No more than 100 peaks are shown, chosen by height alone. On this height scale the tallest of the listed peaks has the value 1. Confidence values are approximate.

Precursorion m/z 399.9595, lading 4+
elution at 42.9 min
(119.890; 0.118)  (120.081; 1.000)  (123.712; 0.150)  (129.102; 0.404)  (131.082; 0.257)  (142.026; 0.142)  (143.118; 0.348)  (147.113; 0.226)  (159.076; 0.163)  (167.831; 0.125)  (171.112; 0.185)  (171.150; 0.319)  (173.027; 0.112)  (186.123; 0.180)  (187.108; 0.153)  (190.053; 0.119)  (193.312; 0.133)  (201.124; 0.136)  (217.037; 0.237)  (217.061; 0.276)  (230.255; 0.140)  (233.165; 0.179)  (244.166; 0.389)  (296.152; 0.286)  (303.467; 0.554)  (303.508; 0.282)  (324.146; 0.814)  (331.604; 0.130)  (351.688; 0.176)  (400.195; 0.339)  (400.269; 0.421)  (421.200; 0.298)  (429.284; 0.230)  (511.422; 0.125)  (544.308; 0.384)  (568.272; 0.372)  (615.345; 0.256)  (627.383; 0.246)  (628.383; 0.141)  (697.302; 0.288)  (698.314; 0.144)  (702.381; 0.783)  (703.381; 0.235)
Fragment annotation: F immonium at 120.081; y1-H2O at 129.102; int SA-CO at 131.082; y1 at 147.113; int SA at 159.076; int GK at 186.123; int VS at 187.108; y2 at 244.166; a2 at 296.152; b2 at 324.146; y7++ at 351.688; b3 at 421.200; y4 at 429.284; y5 at 544.308; b4 at 568.272; y6 at 615.345; b5 at 697.302; y7 at 702.381; y7 13C at 703.381
Proposed peptides: {"HWPFEVVSADGKPK": "99%"}
Modifications: none
Molecular formula: C75H109N19O20
Error: -0.5 ppm
Share of listed intensity explained: 57%
Backbone bonds with an ion: 10 of 13
Residues whose order the peaks leave open: H1-W2, G11-K12

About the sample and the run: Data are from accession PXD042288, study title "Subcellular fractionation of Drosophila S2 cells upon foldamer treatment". Sample from Drosophila melanogaster. Conditions of this sample: material: cultured cells; medium: Schneider's Drosophila medium; time: 48 h. The peptides result from digestion with trypsin. How were the spectra acquired? On Q Exactive HF, using HCD.